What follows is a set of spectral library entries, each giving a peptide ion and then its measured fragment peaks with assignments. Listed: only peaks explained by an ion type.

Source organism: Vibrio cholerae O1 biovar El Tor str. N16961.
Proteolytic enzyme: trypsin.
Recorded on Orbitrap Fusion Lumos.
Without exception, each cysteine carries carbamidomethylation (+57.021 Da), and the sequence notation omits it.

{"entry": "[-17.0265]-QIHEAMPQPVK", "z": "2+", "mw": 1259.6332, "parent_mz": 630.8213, "m_z": [101.071, 110.071, 129.102, 130.086, 147.113, 197.128, 226.119, 273.120, 325.186, 334.188, 343.234, 362.183, 459.711, 463.231, 491.223, 518.764, 562.262, 568.346, 621.815, 693.302, 699.389, 770.424, 899.465, 918.414], "int": [12, 38, 33, 21, 56, 20, 49, 12, 11, 18, 92, 63, 10, 14, 61, 31, 100, 51, 12, 85, 22, 50, 47, 60], "label": ["immonium Q", "immonium H", "y1-H2O", "y1-NH3", "y1", "a2", "int. PQ", "b5-NH3²⁺", "int. QPV", "a3", "y3", "b3", "b8²⁺", "a4", "b4", "y9²⁺", "b5", "y5", "prec-H2O²⁺", "b6", "y6", "y7", "y8", "b8"]}
Confidence: very strong, 99%